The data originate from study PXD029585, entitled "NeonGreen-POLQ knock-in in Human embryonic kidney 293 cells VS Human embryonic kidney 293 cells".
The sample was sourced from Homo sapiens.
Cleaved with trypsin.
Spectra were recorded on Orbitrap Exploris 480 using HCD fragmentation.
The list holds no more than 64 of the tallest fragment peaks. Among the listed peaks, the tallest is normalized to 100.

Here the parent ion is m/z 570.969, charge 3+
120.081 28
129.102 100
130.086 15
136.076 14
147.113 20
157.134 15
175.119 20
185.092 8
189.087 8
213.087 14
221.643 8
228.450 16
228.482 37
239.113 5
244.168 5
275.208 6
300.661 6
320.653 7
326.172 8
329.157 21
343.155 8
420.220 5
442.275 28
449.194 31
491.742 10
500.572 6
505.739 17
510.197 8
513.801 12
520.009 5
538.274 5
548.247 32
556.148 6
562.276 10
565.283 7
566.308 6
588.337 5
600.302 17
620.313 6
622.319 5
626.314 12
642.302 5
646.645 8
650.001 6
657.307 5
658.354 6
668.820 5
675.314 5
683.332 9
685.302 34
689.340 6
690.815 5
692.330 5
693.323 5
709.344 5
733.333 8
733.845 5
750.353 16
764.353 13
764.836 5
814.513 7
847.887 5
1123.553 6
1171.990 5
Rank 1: FREDHPDLIQNAKK
Conf.: very strong
Molecular formula: C75H119N23O23 | Share of listed intensity explained: 52% | Cleavages seen: 9 of 13 | Protein match: Nucleolar transcription factor 1 (UBTF, P17480) | Organism: Homo sapiens | Measured neutral mass: 1709.885 Da | Residues whose order the peaks leave open: F1-D4, P6-D7
Explained peaks:
120.081 28 F immonium
129.102 100 y1-18
130.086 15 y1-17
136.076 14 ?
147.113 20 y1
157.134 15 ?
175.119 20 ?
185.092 8 ?
189.087 8 ?
213.087 14 ?
221.643 8 ?
228.450 16 ?
228.482 37 ?
239.113 5 ?
244.168 5 ?
275.208 6 y2
300.661 6 ?
320.653 7 ?
326.172 8 PDL internal
329.157 21 ?
343.155 8 b5^2+
420.220 5 ?
442.275 28 y4-18
449.194 31 b7^2+
491.742 10 ?
500.572 6 ?
505.739 17 b8^2+
510.197 8 ?
513.801 12 y9^2+
520.009 5 ?
538.274 5 ?
548.247 32 b4
556.148 6 ?
562.276 10 b9^2+
565.283 7 ?
566.308 6 ?
588.337 5 y5
600.302 17 ?
620.313 6 ?
622.319 5 ?
626.314 12 b10^2+
642.302 5 ?
646.645 8 ?
650.001 6 ?
657.307 5 a5
658.354 6 ?
668.820 5 ?
675.314 5 ?
683.332 9 b11^2+
685.302 34 b5
689.340 6 ?
690.815 5 ?
692.330 5 ?
693.323 5 ?
709.344 5 ?
733.333 8 ?
733.845 5 ?
750.353 16 ?
764.353 13 b6-18
764.836 5 ?
814.513 7 y7
847.887 5 ?
1123.553 6 b9
1171.990 5 ?